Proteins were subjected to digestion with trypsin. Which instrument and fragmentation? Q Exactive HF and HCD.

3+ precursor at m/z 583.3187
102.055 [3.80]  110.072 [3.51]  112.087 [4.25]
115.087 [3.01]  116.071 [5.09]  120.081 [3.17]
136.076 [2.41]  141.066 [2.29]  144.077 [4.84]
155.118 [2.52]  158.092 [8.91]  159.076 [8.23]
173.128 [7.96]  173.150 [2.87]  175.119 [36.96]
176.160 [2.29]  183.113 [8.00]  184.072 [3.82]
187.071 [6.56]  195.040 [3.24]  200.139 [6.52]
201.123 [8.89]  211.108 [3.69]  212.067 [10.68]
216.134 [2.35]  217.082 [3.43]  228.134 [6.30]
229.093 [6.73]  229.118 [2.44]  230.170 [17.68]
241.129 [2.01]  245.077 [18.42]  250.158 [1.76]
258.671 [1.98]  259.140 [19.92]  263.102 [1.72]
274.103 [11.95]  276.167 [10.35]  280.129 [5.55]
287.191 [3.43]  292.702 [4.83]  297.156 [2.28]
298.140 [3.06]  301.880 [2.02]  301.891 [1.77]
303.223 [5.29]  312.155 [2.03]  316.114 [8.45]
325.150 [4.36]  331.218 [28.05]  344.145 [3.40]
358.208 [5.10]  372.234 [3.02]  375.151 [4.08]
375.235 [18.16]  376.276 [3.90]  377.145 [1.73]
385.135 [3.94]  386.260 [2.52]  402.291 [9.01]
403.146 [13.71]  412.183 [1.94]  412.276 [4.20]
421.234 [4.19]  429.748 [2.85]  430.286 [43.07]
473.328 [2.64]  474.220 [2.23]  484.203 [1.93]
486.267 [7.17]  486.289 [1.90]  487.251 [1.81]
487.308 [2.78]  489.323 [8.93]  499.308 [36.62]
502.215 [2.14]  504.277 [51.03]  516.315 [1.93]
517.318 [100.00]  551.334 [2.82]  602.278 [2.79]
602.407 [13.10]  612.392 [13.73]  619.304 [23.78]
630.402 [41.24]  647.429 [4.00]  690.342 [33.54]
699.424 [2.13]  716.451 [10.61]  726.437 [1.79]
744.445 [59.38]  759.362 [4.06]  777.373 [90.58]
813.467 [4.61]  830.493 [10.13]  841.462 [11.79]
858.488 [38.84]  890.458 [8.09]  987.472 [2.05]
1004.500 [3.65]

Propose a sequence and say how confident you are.
#1 [TMT6plex]-TVSLNNLSADEVTR (0.99)

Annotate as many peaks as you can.
175.119 y1, 276.167 y2, 375.235 y3, 504.277 y4, 619.304 y5, 690.342 y6, 777.373 y7, 890.458 y8, 1004.500 y9, 331.218 b1, 430.286 b2, 517.318 b3, 630.402 b4, 744.445 b5, 858.488 b6, 158.092 y1-17, 259.140 y2-17, 358.208 y3-17, 486.267 y4-18, 487.251 y4-17, 602.278 y5-17, 759.362 y7-18, 987.472 y9-17, 412.276 b2-18, 499.308 b3-18, 612.392 b4-18, 726.437 b5-18, 841.462 b6-17, 303.223 a1, 402.291 a2, 489.323 a3, 602.407 a4, 716.451 a5, 830.493 a6, 141.066 int(SA-18), 159.076 int(SA), 173.128 int(SL-28), 183.113 int(SL-18), 187.071 int(AD), 200.139 int(LN-28), 201.123 int(SL), 211.108 int(EV-18), 217.082 int(DE-28), 228.134 int(LN), 229.093 int(NN), 229.118 int(EV), 245.077 int(DE), 274.103 int(SAD), 316.114 int(ADE), 344.145 int(DEV), 403.146 int(SADE), 102.055 immonium E, 112.087 immonium R-17, 230.170 whole tag

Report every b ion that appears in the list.
b1, b2, b3, b4, b5 and b6.

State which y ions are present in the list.
y1, y2, y3, y4, y5, y6, y7, y8 and y9.